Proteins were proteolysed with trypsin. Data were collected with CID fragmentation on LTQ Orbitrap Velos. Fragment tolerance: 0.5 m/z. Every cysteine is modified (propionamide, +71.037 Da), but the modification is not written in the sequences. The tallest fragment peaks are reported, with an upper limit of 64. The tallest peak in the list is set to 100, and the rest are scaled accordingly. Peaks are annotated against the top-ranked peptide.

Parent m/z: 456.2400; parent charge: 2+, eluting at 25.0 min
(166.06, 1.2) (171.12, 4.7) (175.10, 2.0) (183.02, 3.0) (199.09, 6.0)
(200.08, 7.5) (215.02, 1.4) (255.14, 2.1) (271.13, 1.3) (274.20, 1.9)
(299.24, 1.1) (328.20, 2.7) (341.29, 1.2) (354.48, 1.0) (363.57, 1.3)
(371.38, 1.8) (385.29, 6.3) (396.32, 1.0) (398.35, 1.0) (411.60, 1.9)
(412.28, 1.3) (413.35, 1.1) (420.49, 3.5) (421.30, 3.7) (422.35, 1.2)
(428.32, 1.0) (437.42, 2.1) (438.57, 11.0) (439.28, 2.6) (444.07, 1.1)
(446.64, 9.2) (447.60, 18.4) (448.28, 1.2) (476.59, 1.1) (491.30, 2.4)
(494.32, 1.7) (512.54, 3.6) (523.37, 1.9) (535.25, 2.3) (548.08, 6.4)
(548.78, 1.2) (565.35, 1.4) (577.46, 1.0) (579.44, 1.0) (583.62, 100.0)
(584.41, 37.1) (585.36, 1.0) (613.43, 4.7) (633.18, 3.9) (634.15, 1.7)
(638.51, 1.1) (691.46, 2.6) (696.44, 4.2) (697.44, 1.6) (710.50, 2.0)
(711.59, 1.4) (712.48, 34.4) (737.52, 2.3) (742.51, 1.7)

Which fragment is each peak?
[(584.41, "y4"), (712.48, "y5"), (447.60, "p-H2O 2+"), (200.08, "b2"), (421.30, "y3"), (328.20, "b3"), (491.30, "b4"), (737.52, "b6"), (175.10, "y1"), (422.35, "y3 13C"), (585.36, "y4 13C")]

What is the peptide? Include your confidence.
1. AQQYFVR | very strong, 99%

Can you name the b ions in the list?
b2, b3, b4 and b6.